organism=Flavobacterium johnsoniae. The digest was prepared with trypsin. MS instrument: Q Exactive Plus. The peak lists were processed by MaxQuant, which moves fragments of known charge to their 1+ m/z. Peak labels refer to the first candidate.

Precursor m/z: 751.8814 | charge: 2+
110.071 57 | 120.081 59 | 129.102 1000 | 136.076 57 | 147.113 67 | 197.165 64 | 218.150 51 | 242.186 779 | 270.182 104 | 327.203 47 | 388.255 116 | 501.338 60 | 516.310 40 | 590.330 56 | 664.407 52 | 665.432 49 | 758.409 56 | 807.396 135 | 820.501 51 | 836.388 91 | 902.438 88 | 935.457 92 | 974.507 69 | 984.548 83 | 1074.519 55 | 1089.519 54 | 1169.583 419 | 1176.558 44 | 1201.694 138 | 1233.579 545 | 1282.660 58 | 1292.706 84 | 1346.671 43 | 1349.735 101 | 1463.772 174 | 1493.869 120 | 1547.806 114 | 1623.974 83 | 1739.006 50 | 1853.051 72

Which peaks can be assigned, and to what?
129.102 a1
136.076 Imm-Y
147.113 y1
218.150 y2
242.186 a2
270.182 b2
327.203 b3
388.255 y4
501.338 y5
664.407 y6
974.507 y8
1089.519 y9
1169.583 y11-CH4SO
1176.558 y10
1233.579 y11
1282.660 y12-CH4SO
1346.671 y12

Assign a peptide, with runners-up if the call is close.
#1 (cam)-VIGSDYM(ox)YLGLAK (good, 85%)

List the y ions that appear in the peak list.
y1, y2, y4, y5, y6, y8, y9, y10, y11 and y12.

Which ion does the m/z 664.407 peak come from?
The signal at m/z 664.407 corresponds to y6, namely the last 6 residues (YLGLAK), charge 1+.

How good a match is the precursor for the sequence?
A theoretical m/z of 751.8816 puts the error at -0.3 ppm.